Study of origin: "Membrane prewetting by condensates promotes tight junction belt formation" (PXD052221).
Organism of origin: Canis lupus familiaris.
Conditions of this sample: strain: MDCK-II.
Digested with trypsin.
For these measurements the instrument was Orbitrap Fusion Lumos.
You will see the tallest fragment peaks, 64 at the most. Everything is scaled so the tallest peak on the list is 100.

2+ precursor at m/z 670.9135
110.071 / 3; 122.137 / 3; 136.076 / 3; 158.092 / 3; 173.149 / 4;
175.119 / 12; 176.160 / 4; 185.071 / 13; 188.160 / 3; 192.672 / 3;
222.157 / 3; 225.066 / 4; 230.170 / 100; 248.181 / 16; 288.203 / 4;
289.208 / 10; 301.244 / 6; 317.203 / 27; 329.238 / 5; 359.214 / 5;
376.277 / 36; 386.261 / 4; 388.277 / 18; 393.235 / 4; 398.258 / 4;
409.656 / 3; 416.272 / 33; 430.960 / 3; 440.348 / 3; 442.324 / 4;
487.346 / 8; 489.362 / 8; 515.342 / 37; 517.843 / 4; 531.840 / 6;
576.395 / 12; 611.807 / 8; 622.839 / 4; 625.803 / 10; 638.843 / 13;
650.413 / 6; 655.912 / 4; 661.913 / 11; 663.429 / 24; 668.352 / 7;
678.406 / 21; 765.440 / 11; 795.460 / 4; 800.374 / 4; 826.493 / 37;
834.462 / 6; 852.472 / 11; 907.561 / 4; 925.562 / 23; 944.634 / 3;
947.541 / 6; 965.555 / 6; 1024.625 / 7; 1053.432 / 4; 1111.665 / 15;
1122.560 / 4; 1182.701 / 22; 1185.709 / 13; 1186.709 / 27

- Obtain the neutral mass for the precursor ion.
  1339.812 Da = 2 × (m/z − 1.00728).

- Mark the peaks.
  m/z 136.08: Imm-Y
m/z 230.17: intact tag
m/z 289.21: a1
m/z 317.20: b1
m/z 376.28: y1
m/z 388.28: a2
m/z 398.26: b2-18
m/z 416.27: b2
m/z 487.35: a3
m/z 489.36: y2
m/z 515.34: b3
m/z 576.40: y3
m/z 650.41: a4
m/z 661.91: parent-18^2
m/z 663.43: y4
m/z 678.41: b4
m/z 765.44: b5
m/z 826.49: y5
m/z 834.46: b6-18
m/z 852.47: b6
m/z 925.56: y6
m/z 947.54: b7-18
m/z 965.56: b7
m/z 1024.63: y7

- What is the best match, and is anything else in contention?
  #1 (tmt)-SVVYSSLK(tmt): 0.99

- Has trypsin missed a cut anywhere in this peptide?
  Missed cleavages: none.